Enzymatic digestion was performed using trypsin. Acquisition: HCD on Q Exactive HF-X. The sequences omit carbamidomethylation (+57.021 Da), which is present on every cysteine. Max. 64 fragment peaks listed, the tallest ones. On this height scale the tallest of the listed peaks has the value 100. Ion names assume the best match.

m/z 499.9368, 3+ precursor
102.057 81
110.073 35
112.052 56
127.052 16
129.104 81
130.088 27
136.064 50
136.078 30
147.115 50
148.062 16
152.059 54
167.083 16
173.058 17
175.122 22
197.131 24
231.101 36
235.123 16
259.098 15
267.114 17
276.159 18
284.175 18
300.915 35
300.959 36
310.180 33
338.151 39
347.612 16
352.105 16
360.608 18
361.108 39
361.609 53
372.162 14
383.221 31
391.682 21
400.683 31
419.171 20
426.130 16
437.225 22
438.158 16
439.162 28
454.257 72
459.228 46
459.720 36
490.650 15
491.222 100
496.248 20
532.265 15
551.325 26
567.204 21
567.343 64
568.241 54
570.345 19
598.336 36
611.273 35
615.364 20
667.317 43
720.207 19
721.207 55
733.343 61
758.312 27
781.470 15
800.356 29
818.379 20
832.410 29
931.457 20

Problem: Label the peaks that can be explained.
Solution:
102.06,a_1
110.07,H immonium
175.12,y_1
284.18,y_5²⁺
383.22,y_3
400.68,b_7-H2O²⁺
437.23,y_4-NH3
454.26,y_4
567.34,y_5
781.47,y_7
800.36,b_7-H2O
818.38,b_7
931.46,b_8

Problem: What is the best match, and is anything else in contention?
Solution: ERSDQTTIIAAHR
Chance of being right: 98%

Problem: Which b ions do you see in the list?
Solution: b7 and b8.

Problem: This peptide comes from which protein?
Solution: Multidrug ABC transporter permease/ATP-binding protein (CKN69_09325, A0A2R7ZZQ7, Carnobacterium divergens), residues 519 to 531 (shared; other genes: 1).